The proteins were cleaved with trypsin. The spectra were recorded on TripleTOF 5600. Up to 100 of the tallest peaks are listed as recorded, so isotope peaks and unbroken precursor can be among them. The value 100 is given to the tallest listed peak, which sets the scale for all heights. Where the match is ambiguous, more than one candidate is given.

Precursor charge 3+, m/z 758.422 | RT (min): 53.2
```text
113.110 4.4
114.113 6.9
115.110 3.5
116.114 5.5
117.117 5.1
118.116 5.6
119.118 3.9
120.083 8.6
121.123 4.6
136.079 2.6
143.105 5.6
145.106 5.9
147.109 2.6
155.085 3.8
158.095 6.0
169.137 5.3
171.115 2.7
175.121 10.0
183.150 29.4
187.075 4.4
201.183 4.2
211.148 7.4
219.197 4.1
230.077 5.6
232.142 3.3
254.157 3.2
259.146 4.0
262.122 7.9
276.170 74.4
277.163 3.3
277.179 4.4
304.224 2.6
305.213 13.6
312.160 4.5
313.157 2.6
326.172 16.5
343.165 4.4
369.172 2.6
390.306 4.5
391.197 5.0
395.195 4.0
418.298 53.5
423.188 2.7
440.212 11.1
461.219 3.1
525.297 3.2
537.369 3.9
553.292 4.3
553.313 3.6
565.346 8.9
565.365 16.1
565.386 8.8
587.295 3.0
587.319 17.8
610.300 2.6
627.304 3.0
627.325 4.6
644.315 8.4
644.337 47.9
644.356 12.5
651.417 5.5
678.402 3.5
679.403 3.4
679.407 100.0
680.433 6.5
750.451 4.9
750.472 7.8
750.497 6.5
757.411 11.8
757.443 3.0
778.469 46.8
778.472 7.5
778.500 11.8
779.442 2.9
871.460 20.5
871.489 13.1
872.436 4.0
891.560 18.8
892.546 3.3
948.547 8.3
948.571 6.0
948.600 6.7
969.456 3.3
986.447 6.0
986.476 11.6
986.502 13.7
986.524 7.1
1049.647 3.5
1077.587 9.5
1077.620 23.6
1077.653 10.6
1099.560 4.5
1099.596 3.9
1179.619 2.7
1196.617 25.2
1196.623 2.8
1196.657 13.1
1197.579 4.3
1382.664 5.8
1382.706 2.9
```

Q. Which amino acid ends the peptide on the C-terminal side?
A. Arginine [R].

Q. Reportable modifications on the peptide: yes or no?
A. Yes, it has an iTRAQ 8-plex tag on the N-terminus.

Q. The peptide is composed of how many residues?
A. Length: 18 residues.

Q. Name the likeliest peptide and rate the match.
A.
1) (+304.21)-IFNVLGEPIDNLGPVDTR (very strong, 99%)

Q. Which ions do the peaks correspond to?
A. 679.407 is b3, 276.170 is y2, 418.298 is b1, 644.337 is y6, 1077.620 is b7, 871.460 is y8, 891.560 is b5, 587.319 is y5, 326.172 is internal PID, 565.365 is b2, 986.502 is y9, 305.213 is whole tag, 440.212 is internal PIDN, 175.121 is y1, 778.472 is b4, 114.113 is reporter, 948.571 is b6, 158.095 is y1-NH3, 118.116 is reporter, 230.077 is internal DN, 116.114 is reporter, 651.417 is a3, 117.117 is reporter, 391.197 is y3, 1099.560 is y10, 390.306 is a1, 113.110 is reporter, 537.369 is a2, 119.118 is reporter, 115.110 is reporter, 969.456 is y9-NH3, 627.304 is y6-NH3, 1382.706 is y13, 1196.623 is y11, 1179.619 is y11-NH3

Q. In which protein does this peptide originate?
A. H(+)-transporting two-sector ATPase (Ahy_A02g008531, A0A445EF65), residues 71 to 88; number of other genes with the same peptide: 6.

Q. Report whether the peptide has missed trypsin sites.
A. None present.

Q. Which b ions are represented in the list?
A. b1, b2, b3, b4, b5, b6 and b7.

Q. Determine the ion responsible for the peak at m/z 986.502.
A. It is y9 at m/z 986.502: the last 9 residues (DNLGPVDTR), charge 1+.